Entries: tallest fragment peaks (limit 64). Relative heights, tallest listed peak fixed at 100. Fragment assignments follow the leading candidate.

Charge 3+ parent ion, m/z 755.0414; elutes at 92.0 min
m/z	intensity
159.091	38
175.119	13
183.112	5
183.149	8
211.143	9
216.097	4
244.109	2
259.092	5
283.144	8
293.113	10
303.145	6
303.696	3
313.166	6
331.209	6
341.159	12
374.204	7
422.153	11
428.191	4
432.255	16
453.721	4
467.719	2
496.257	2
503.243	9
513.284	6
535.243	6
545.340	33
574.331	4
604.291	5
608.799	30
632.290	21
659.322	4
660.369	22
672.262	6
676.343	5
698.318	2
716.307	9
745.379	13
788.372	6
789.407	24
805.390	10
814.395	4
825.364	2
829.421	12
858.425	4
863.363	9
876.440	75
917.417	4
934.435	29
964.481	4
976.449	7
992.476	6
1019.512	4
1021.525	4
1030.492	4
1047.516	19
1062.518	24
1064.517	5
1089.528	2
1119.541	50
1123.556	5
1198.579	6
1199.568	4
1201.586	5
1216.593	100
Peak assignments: 503.243 is y8(2+), 1019.512 is y18(2+), 1062.518 is y9, 1201.586 is b11
Match: QPVLIFDEATSGLDRDTEEK, 60%; alternatively SHYAVTGLYFYDNSVVDIAK isolated at M+1, 5%
The evidence is split between these peptides.
Precursor neutral mass: 2262.102 Da

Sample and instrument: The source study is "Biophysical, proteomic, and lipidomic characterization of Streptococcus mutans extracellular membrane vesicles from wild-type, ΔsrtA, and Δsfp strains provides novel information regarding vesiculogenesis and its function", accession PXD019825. organism=Streptococcus mutans serotype C. Conditions of this sample: material: cytoplasmic membrane; medium: Terleckyj defined medium; genotype: srtA deletion. Enzymatic digestion was performed using trypsin. Mass spectrometer: Q Exactive HF.